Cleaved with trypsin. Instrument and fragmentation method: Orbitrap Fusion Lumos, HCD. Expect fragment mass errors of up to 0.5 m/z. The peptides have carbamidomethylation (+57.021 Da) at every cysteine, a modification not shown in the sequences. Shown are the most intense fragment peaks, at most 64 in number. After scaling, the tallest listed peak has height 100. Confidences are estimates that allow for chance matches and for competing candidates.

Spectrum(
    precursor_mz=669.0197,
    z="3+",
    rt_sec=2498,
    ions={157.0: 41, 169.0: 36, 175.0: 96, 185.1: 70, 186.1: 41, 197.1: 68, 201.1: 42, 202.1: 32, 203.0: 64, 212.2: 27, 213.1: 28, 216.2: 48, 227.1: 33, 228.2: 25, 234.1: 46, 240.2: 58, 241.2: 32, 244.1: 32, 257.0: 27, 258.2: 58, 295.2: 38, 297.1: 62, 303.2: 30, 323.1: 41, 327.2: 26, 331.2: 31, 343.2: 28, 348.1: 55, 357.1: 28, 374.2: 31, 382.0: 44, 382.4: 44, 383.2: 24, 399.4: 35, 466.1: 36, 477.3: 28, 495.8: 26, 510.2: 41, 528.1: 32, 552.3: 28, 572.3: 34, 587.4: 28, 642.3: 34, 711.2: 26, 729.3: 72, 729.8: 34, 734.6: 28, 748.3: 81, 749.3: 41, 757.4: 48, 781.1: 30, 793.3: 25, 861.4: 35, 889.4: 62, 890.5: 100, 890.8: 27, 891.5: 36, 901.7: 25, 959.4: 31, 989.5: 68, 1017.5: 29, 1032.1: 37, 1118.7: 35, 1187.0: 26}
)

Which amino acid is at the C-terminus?
K, lysine.

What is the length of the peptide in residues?
Length: 18 residues.

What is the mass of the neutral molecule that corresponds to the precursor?
Neutral mass = 3 × (m/z − 1.00728) = 2004.037 Da.

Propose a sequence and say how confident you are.
QTQSDLTIEKISALENSK 0.99

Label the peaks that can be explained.
234.1	y2
348.1	y3
477.3	y4
748.3	y7
861.4	y8
989.5	y9
1118.7	y10
781.1	y14++
212.2	b2-H2O
213.1	b2-NH3
749.3	y7 iso1

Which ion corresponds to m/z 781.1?
m/z 781.1 = y14++; the last 14 residues (DLTIEKISALENSK), charge 2+.

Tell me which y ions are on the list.
y2, y3, y4, y7, y8, y9, y10 and y14.

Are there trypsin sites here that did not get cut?
The count is 1, after K10.

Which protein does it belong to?
Serine/threonine-protein kinase tousled-like 2 (TLK2, Q86UE8), residues 207 to 224.